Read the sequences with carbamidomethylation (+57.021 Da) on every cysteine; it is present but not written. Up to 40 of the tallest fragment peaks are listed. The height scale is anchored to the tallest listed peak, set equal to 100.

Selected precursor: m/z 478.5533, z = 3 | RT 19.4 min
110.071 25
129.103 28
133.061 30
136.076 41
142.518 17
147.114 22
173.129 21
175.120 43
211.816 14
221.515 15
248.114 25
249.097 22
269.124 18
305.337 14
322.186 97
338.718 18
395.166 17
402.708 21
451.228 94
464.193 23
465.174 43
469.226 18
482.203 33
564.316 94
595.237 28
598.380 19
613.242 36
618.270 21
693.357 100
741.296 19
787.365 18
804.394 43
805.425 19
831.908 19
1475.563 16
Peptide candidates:
- QHESMQELEFR	99%
Mass error: -1.7 ppm; Matched intensity: 66%; Bonds covered: 8 of 10; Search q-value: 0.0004; From protein: Serine/threonine-protein kinase TAO1 (TAOK1, Q7L7X3); Organism: Homo sapiens; Neutral mass: 1432.638 Da
Peak annotations:
H immonium 110.07
y1 175.12
b2-H2O 248.11
b2-NH3 249.10
y2 322.19
b3 395.17
y3 451.23
b4-H2O 464.19
b4-NH3 465.17
b4 482.20
y4 564.32
b5-H2O 595.24
b5 613.24
y5 693.36
b6 741.30
y6-NH3 804.39

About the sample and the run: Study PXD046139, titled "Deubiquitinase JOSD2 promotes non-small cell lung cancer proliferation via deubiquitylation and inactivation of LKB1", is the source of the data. Sampled organism(s): Homo sapiens. Sample details: material: cell lysate affinity pull-down. Peptides were produced with trypsin as the protease. Spectra were recorded on Q Exactive Plus using HCD fragmentation.